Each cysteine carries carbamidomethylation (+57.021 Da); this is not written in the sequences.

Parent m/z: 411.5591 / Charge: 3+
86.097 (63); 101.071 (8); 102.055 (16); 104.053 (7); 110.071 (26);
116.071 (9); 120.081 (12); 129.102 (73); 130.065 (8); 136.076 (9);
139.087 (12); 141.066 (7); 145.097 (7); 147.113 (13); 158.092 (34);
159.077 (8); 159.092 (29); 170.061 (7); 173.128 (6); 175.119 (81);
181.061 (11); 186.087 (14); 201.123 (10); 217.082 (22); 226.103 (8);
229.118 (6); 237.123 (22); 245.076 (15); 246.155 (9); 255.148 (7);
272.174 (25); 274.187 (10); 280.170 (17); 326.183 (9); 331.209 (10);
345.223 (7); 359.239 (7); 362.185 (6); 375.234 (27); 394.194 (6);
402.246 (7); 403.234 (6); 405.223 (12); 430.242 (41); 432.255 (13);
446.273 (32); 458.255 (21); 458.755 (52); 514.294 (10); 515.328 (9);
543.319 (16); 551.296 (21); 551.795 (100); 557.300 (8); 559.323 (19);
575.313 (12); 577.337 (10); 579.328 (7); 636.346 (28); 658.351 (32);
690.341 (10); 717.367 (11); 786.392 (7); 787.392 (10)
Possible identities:
#1 TRTALDEATVR (confidence 99%)
Modifications: none | Elemental formula: C50H89N17O19 | Error: +2.8 ppm | Cleavages seen: 7 of 10 | Observed mass: 1231.655 Da
What each peak is:
ion	m/z
y1	175.119
y2	274.187
y3	375.234
y4	446.273
y5	575.313
y6	690.341
b4	430.242
b5	543.319
b6	658.351
b7	787.392
y1-NH3	158.092
y5-H2O	557.300
y7-NH3	786.392
a3	331.209
a4	402.246
a5	515.328
L/I immonium	86.097
E immonium	102.055

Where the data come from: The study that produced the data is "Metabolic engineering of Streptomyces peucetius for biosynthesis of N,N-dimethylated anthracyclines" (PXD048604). Species: Streptomyces peucetius subsp. caesius. Cleavage enzyme: trypsin. Peptides were fragmented with HCD and the spectra were recorded on Q Exactive HF.